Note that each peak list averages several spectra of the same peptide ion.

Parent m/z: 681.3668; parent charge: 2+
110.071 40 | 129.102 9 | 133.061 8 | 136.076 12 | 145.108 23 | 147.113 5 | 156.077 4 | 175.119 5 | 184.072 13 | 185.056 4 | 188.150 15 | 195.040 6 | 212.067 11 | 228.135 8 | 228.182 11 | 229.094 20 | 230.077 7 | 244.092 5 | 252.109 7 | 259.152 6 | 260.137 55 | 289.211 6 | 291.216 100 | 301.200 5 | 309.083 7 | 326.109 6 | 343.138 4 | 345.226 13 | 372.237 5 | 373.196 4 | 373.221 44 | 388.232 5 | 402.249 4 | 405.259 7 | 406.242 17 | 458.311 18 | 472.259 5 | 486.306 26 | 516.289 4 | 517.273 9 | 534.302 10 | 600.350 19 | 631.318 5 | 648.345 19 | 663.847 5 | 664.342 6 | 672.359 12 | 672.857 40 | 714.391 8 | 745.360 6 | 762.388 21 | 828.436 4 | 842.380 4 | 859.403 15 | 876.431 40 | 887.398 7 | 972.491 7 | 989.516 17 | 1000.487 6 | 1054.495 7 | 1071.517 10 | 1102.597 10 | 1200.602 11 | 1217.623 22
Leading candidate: (itraq4)-DLLNNNQDK(itraq4)
Match confidence: very strong, 99%
Competing matches: n/a
PTMs: an iTRAQ 4-plex tag on the N-terminus and an iTRAQ 4-plex tag on K9; Calculated monoisotopic mass: 1360.7190 Da; Matched intensity: 69%; Cleavages seen: 8 of 8; Order taken from the database: none
What each peak is:
110.071 40 [?] | 129.102 9 [?] | 133.061 8 [?] | 136.076 12 [?] | 145.108 23 [whole tag] | 147.113 5 [?] | 156.077 4 [?] | 175.119 5 [?] | 184.072 13 [?] | 185.056 4 [?] | 188.150 15 [?] | 195.040 6 [?] | 212.067 11 [?] | 228.135 8 [internal-LN] | 228.182 11 [?] | 229.094 20 [internal-NN] | 230.077 7 [?] | 244.092 5 [internal-QD] | 252.109 7 [?] | 259.152 6 [?] | 260.137 55 [b1] | 289.211 6 [?] | 291.216 100 [y1] | 301.200 5 [?] | 309.083 7 [?] | 326.109 6 [?] | 343.138 4 [internal-NNN] | 345.226 13 [a2] | 372.237 5 [?] | 373.196 4 [?] | 373.221 44 [b2] | 388.232 5 [y2-H2O] | 402.249 4 [?] | 405.259 7 [?] | 406.242 17 [y2] | 458.311 18 [a3] | 472.259 5 [?] | 486.306 26 [b3] | 516.289 4 [y3-H2O] | 517.273 9 [y3-NH3] | 534.302 10 [y3] | 600.350 19 [b4] | 631.318 5 [y4-NH3] | 648.345 19 [y4] | 663.847 5 [?] | 664.342 6 [?] | 672.359 12 [precursor-H2O(2+)] | 672.857 40 [precursor-NH3(2+)] | 714.391 8 [b5] | 745.360 6 [y5-NH3] | 762.388 21 [y5] | 828.436 4 [b6] | 842.380 4 [?] | 859.403 15 [y6-NH3] | 876.431 40 [y6] | 887.398 7 [?] | 972.491 7 [y7-NH3] | 989.516 17 [y7] | 1000.487 6 [?] | 1054.495 7 [b8-NH3] | 1071.517 10 [b8] | 1102.597 10 [y8] | 1200.602 11 [?] | 1217.623 22 [?]

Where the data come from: Sample species: Plasmodium falciparum. Fragmentation type: HCD.